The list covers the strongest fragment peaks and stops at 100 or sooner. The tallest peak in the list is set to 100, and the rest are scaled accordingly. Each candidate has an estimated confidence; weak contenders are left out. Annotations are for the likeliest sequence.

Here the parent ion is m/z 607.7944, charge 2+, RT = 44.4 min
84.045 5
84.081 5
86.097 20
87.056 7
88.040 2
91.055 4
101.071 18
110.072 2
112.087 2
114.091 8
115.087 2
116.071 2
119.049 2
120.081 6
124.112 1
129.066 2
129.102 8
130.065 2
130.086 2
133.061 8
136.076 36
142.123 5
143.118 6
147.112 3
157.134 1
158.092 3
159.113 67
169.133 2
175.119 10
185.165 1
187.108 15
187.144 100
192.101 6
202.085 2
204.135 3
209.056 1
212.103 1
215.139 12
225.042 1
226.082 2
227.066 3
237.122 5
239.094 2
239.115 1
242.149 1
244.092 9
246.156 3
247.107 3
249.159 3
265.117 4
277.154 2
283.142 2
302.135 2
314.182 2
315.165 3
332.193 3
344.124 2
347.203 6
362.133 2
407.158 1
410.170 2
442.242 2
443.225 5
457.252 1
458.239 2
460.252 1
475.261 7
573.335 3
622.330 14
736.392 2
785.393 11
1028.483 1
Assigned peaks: 175.119 (y(1)), 246.156 (y(2)), 347.203 (y(3)), 475.261 (y(4)), 622.330 (y(5)), 785.393 (y(6)), 1028.483 (y(8)), 187.108 (b(2)), 302.135 (b(3)), 158.092 (y(1)-NH3), 457.252 (y(4)-H2O), 458.239 (y(4)-NH3), 159.113 (a(2)), 407.158 (internal DQY), 84.045 (imm(Q-NH3)), 88.040 (imm(D)), 101.071 (imm(Q)), 112.087 (imm(R-NH3)), 120.081 (imm(F)), 136.076 (imm(Y))
Peptide call: SVDQYFQTAR
Match probability: 99%
Modified residues: none
Precursor error: +1.2 ppm
Explained intensity: 43%
Bonds covered: 8 of 9
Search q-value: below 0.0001

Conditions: The sample was prepared from Priestia megaterium NBRC 15308 = ATCC 14581. Experimental condition: strain: NBRC 15308 (ATCC 14581). Peptides were generated by digestion with trypsin. Instrument used: Q Exactive.